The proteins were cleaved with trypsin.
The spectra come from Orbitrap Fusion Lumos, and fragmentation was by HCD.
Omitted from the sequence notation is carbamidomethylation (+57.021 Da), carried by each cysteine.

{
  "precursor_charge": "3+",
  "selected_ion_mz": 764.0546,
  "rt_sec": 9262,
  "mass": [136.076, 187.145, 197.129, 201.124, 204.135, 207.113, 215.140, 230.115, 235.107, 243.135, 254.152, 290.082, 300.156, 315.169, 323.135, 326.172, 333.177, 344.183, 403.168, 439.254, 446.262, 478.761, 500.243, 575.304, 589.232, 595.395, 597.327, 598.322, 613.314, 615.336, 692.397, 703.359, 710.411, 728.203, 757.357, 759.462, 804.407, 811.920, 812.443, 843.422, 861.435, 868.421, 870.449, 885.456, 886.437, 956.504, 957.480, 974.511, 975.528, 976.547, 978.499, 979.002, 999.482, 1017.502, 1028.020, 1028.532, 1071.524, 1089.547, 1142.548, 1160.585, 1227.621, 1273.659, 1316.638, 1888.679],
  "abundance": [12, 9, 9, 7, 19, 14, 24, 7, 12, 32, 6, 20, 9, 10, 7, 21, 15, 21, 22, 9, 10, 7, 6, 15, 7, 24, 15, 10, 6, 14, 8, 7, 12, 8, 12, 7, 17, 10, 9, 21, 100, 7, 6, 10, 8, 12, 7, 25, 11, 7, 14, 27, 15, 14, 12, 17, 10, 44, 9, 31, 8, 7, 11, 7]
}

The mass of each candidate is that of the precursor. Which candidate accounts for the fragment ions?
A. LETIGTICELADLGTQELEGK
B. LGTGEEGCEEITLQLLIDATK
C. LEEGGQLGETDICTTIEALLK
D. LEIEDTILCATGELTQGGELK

LETIGTICELADLGTQELEGK, labeled A.

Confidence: 0.99
Peak annotations: 204.135 y(2); 333.177 y(3); 446.262 y(4); 575.304 y(5); 703.359 y(6); 804.407 y(7); 861.435 y(8); 974.511 y(9); 1089.547 y(10); 1160.585 y(11); 1273.659 y(12); 243.135 b(2); 344.183 b(3); 615.336 b(6); 1017.502 b(9); 1316.638 b(12); 315.169 y(3)-H2O; 843.422 y(8)-H2O; 956.504 y(9)-H2O; 957.480 y(9)-NH3; 478.761 y(9)-H2O^2; 1071.524 y(10)-H2O; 326.172 b(3)-H2O; 439.254 b(4)-H2O; 597.327 b(6)-H2O; 710.411 b(7)-H2O; 870.449 b(8)-H2O; 999.482 b(9)-H2O; 215.140 a(2); 230.115 int(TQ); 290.082 int(CE); 300.156 int(LAD); 403.168 int(ICE)